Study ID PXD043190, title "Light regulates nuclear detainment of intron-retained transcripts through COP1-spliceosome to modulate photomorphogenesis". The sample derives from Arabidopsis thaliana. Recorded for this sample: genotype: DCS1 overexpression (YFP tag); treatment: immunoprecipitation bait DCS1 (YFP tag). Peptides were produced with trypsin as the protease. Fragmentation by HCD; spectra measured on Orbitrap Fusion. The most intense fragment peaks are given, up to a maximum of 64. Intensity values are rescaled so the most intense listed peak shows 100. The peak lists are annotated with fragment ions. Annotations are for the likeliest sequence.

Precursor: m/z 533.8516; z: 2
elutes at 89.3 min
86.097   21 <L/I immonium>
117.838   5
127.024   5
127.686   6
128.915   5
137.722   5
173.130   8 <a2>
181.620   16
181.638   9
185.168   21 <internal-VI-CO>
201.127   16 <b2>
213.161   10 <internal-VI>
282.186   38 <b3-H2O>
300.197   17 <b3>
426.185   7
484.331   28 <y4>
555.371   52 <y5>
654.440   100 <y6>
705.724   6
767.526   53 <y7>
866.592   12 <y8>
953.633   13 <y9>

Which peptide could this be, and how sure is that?
  LSVIVAPVLR | near certain